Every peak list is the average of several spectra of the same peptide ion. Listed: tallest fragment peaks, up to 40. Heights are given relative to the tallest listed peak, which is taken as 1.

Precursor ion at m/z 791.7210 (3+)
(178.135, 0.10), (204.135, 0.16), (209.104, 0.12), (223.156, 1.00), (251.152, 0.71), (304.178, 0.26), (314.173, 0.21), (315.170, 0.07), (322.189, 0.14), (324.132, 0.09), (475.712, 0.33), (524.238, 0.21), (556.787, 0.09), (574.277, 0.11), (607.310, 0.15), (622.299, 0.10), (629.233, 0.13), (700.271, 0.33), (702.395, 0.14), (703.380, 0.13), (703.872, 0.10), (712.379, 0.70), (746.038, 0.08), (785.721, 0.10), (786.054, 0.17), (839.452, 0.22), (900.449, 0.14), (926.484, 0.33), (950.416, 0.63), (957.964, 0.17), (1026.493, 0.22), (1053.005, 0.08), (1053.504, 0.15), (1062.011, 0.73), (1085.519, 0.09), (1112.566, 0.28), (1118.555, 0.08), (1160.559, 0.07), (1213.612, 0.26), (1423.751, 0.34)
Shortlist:
1. HIAHDFNDPLTWSHNRVEGK [0.99]
Modified residues: none | Intensity explained: 92% | Bond coverage: 13 of 19 | Protein match: Chaperone protein HtpG (htpG, P0A6Z3) | Taxon: Escherichia coli | Order not shown by the fragments: F6-D8, N15-E18, G19-K20
What each peak is: y2+ (204.135) | y6+ (702.395) | y7+ (839.452) | y8+ (926.484) | y9+ (1112.566) | y9++ (556.787) | y10+ (1213.612) | y10++ (607.310) | y12+ (1423.751) | y12++ (712.379) | y15++ (900.449) | y16++ (957.964) | y17++ (1026.493) | y18++ (1062.011) | y19++ (1118.555) | y19+++ (746.038) | b2+ (251.152) | b3+ (322.189) | b5+ (574.277) | b8+ (950.416) | b8++ (475.712) | b9++ (524.238) | b10+ (1160.559) | b18++ (1085.519) | y3-H2O+ (315.170) | y12-H2O++ (703.380) | y12-NH3++ (703.872) | y18-H2O++ (1053.005) | y18-NH3++ (1053.504) | b3-H2O+ (304.178) | b11-H2O++ (622.299) | a2+ (223.156) | p-H2O+++ (785.721) | p-NH3+++ (786.054) | int. AH (209.104) | int. AHD (324.132)

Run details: Sample organism: Escherichia coli. MS2 fragmentation method: HCD.